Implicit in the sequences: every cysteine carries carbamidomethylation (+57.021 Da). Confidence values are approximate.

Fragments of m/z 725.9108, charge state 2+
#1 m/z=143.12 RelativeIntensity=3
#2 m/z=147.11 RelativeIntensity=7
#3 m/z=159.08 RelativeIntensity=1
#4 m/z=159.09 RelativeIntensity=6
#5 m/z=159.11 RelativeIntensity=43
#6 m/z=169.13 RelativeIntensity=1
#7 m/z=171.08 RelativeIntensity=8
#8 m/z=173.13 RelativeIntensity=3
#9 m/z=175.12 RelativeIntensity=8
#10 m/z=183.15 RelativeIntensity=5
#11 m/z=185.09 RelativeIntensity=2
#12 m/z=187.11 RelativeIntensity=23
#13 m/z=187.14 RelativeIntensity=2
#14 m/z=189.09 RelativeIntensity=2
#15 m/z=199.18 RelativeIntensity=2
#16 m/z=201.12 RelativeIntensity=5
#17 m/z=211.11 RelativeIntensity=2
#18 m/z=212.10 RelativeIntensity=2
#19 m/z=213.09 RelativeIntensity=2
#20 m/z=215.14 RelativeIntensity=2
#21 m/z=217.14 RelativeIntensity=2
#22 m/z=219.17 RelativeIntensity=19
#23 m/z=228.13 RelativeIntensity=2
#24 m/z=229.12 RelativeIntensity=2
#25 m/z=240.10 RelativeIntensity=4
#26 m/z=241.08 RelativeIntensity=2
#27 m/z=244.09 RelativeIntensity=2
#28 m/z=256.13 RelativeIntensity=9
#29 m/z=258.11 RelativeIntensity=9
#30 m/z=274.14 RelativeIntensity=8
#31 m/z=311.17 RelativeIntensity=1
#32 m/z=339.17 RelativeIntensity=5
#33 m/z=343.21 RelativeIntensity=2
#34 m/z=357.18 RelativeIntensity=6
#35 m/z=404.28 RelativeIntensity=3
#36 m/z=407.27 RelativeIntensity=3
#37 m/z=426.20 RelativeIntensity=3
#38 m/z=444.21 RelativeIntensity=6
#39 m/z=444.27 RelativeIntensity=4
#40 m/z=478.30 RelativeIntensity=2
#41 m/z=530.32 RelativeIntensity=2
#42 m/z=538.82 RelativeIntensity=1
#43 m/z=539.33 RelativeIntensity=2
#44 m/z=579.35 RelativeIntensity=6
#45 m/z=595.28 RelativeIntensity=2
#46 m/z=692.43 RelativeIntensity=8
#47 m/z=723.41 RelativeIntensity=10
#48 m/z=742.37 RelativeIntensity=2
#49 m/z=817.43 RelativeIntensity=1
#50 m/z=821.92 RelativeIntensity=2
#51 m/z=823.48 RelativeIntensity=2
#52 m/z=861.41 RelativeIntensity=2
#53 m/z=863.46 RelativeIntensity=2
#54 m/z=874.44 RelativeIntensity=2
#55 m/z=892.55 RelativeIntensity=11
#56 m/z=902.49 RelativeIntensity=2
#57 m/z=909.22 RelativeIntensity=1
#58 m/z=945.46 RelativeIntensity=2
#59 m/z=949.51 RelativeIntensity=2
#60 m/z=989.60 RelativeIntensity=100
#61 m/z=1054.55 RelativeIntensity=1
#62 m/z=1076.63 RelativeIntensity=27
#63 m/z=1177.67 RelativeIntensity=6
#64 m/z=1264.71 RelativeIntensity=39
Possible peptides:
* SVSTSPSILTAFLK (confidence 0.99)
Monoisotopic mass: 1449.8079 Da
Mass error: -0.6 ppm
Matched intensity: 72%
Backbone bonds with an ion: 10 of 13
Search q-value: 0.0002
From protein: G protein-regulated inducer of neurite outgrowth 3 (GPRIN3, Q6ZVF9)
Observed mass: 1449.807 Da
Stretches of unproven order: S1-V2, S7-I8, F12-L13
Matched peaks: 989.60 (y9+); 159.11 (a2+); 1264.71 (y12+); 1076.63 (y10+); 187.11 (b2+); 892.55 (y8+); 256.13 (b3-H2O+); 274.14 (b3+); 171.08 (int. ST-H2O); 692.43 (y6+); 147.11 (y1+); 357.18 (b4-H2O+); 1177.67 (y11+); 579.35 (y5+); 444.21 (b5-H2O+); 201.12 (int. SI); 173.13 (int. SI-CO); 407.27 (y3+); 187.14 (int. LT-CO); 478.30 (y4+); 185.09 (int. SP); 215.14 (int. LT); 189.09 (int. ST); 538.82 (y10++)

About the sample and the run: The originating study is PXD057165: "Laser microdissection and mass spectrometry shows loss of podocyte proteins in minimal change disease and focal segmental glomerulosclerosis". Material from Homo sapiens was analysed. FFPE kidney sections on PEN slides, deparaffinized; glomeruli laser-microdissected; proteins extracted by heating at 98°C in Tris/zwittergent, reduced with TCEP, alkylated with iodoacetamide, digested with trypsin/LysC; label-free LC-MS/MS on Q Exactive. Conditions of this sample: material: kidney glomeruli (laser-microdissected, FFPE biopsy); clinical group: membranous nephropathy. Protease for the digest: trypsin. Data acquired on Q Exactive.